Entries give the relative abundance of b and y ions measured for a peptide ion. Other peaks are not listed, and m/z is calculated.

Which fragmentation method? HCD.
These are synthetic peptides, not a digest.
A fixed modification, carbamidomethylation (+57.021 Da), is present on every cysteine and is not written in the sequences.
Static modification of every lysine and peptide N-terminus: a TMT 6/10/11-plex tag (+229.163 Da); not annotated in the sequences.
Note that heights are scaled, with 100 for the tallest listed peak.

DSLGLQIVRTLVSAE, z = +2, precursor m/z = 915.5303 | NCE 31
    1485.864;4 = y14
    1285.747;9 = y12
    1228.726;3 = y11
    1115.642;6 = y10
    1055.630;7 = b8
    987.583;7 = y9
    956.561;11 = b7
    874.499;10 = y8
    843.477;18 = b6
    842.004;51 = b14(2+)
    806.485;51 = b13(2+)
    775.431;12 = y7
    762.969;100 = b12(2+)
    715.419;16 = b5
    713.435;45 = b11(2+)
    656.893;12 = b10(2+)
    619.330;1 = y6
    606.369;20 = b9(2+)
    602.335;14 = b4
    545.313;28 = b3
    432.229;24 = b2
    405.198;5 = y4
    345.197;70 = b1
    306.130;7 = y3
    219.098;7 = y2
    148.060;8 = y1

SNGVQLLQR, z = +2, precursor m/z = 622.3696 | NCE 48
    927.537;4 = y8
    828.478;12 = b6
    813.494;4 = y7
    756.473;2 = y6
    715.394;74 = b5
    657.404;5 = y5
    587.335;85 = b4
    529.346;7 = y4
    488.267;100 = b3
    431.245;19 = b2
    416.262;11 = y3
    317.202;24 = b1
    303.178;15 = y2
    175.119;97 = y1

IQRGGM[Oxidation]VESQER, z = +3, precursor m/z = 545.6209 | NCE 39
    747.363;29 = y6
    730.872;20 = b11(2+)
    666.351;16 = b10(2+)
    648.295;51 = y5
    646.804;4 = y11(2+)
    602.321;12 = b9(2+)
    558.805;23 = b8(2+)
    519.252;64 = y4
    494.284;6 = b7(2+)
    471.313;12 = b2
    444.750;7 = b6(2+)
    432.220;7 = y3
    371.232;5 = b5(2+)
    343.254;13 = b1
    342.721;3 = b4(2+)
    314.211;27 = b3(2+)
    304.162;6 = y2
    175.119;100 = y1

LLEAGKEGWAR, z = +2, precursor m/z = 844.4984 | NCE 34
    1442.841;9 = b9
    1345.743;71 = y10
    1256.761;8 = b8
    1232.658;36 = y9
    1199.740;15 = b7
    1103.616;64 = y8
    1070.697;10 = b6
    1032.579;23 = y7
    975.557;6 = y6
    757.443;11 = b10(2+)
    721.924;10 = b9(2+)
    713.440;13 = b5
    673.375;11 = y10(2+)
    656.418;21 = b4
    628.884;10 = b8(2+)
    618.299;10 = y5
    616.833;4 = y9(2+)
    600.374;11 = b7(2+)
    585.381;63 = b3
    552.312;17 = y8(2+)
    535.852;6 = b6(2+)
    516.793;3 = y7(2+)
    489.257;86 = y4
    456.338;51 = b2
    432.235;7 = y3
    343.254;100 = b1
    246.156;12 = y2
    175.119;62 = y1